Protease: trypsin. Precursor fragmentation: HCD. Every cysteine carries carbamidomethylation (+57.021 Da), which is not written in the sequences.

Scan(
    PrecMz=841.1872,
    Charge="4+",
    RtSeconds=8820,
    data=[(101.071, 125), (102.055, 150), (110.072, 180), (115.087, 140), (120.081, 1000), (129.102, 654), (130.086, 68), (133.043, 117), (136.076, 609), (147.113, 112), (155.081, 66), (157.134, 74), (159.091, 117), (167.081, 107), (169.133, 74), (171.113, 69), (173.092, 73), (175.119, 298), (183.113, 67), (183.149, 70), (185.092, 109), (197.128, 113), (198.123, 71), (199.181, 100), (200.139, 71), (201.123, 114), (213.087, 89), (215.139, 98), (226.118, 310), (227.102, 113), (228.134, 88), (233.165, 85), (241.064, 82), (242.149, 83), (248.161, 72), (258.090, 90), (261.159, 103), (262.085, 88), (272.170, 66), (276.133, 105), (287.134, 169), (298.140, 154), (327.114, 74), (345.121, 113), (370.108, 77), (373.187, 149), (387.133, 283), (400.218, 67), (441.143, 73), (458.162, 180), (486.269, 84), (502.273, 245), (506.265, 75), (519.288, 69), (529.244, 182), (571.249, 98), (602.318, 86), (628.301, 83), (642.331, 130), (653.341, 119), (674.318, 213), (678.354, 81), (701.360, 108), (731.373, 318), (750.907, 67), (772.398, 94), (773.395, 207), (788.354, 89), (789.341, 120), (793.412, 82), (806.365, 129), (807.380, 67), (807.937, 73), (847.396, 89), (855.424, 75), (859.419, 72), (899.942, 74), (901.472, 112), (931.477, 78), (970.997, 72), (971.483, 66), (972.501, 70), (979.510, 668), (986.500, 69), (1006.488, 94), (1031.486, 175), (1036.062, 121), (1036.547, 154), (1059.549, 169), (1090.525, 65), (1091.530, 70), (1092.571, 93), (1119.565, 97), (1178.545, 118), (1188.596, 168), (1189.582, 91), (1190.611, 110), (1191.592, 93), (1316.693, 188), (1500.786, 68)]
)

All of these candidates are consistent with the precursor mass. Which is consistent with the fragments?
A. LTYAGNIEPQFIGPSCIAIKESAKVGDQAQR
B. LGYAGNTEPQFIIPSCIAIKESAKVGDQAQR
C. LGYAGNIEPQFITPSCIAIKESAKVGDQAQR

B

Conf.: almost certain, 99%
Identified fragments: 101.071 (imm Q), 102.055 (imm E), 120.081 (imm F), 133.043 (imm C(cam)), 136.076 (imm Y), 171.113 (b2), 175.119 (y1), 327.114 (PSC-H2O internal), 345.121 (PSC internal), 373.187 (PQF internal), 400.218 (KVGD internal), 486.269 (PQFI internal), 502.273 (y4), 529.244 (PSCIA internal), 642.331 (PSCIAI internal), 653.341 (y18+++), 674.318 (y6), 750.907 (y14++), 773.395 (y7), 788.354 (b8-H2O), 789.341 (b8-NH3), 806.365 (b8), 901.472 (y8), 970.997 (y18-NH3++), 979.510 (y18++), 986.500 (y27+++), 1031.486 (b10), 1036.062 (y19++), 1059.549 (y10), 1178.545 (b11), 1188.596 (y11), 1316.693 (y12), 1500.786 (y14)